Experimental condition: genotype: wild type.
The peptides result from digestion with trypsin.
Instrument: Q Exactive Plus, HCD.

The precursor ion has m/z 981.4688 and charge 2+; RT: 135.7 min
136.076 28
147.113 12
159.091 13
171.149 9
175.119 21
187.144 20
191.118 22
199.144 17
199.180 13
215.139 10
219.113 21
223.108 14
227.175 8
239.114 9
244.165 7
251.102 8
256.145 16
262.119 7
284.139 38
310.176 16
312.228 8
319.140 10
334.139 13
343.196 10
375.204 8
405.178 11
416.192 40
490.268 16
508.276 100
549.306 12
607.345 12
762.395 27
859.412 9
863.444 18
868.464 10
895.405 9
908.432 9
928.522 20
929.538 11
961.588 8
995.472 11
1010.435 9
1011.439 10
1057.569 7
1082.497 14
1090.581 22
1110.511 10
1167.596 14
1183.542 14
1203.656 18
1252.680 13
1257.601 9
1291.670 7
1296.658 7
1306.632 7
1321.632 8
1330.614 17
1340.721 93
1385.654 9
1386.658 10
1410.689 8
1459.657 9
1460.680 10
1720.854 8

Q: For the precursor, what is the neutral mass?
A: Take the m/z, subtract 1.00728, multiply what remains by 2, and you get 1960.923 Da.

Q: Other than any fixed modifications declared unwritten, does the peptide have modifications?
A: None.

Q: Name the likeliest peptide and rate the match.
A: AFADFNEGEINFVPTYK (very high)

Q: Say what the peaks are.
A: y(1) = 147.113 | y(2) = 310.176 | y(4) = 508.276 | y(5) = 607.345 | y(7) = 868.464 | y(10) = 1167.596 | y(11) = 1296.658 | y(12) = 1410.689 | b(2) = 219.113 | b(4) = 405.178 | y(4)-H2O = 490.268 | a(2) = 191.118 | int(FAD) = 334.139 | int(INF) = 375.204 | immonium Y = 136.076

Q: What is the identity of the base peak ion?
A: Identity of m/z 508.276: y(4) - the last 4 residues (PTYK), charge 1+.

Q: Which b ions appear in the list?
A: b2 and b4.

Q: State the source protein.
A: Inositol polyphosphate 5-phosphatase OCRL (Ocrl, Q6NVF0), residues 461 to 477.